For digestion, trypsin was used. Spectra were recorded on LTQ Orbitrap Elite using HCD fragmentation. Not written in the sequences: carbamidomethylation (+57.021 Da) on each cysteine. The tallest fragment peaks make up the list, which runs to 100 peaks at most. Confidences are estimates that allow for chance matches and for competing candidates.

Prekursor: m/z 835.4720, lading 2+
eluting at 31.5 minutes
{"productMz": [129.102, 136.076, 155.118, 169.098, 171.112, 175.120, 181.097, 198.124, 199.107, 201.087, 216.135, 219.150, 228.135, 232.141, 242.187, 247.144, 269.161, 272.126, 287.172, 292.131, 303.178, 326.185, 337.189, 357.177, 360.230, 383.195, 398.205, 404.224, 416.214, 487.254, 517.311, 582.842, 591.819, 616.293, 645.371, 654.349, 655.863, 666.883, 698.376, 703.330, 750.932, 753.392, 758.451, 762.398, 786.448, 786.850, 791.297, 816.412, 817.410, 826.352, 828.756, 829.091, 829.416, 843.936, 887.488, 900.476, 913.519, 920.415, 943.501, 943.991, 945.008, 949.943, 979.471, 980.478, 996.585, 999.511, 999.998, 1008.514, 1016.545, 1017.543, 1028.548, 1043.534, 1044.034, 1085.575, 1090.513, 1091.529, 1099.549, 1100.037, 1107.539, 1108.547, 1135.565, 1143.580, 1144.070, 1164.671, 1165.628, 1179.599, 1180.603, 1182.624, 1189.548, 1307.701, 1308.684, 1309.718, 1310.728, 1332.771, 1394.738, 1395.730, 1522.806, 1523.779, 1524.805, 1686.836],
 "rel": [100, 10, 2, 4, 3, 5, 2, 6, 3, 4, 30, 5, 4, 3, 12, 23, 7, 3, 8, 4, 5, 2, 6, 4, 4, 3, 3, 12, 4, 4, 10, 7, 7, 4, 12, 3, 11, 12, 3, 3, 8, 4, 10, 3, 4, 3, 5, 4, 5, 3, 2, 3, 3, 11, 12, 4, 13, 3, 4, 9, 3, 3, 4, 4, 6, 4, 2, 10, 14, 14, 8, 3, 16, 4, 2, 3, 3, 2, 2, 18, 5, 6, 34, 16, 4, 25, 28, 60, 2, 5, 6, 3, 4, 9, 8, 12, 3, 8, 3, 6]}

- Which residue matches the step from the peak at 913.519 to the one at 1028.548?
  Peak-to-peak difference 115.029; matches asparagine (N) with deamidation, residue mass 115.027.

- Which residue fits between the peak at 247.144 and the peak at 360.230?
  The two peaks differ by 113.086; this matches leucine or isoleucine (L/I), residue mass 113.084.

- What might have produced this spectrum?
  {"VFIKPGN[Deamidated]GNIVINQR": "98%"}

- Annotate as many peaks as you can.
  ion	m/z
y1 +R	175.120
y2 +Q	303.178
y8	913.519
y9 +N[Deamidated]	1028.548
y10 +G	1085.575
y11 +P	1182.624
y11++	591.819
y12 +K	1310.728
y12++	655.863
b2 +VF	247.144
b3 +I	360.230
a2	219.150

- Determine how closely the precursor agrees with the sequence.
  The deviation from the calculated m/z of 835.4728 is -1.0 ppm.

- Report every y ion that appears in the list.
  y1, y2, y8, y9, y10, y11 and y12.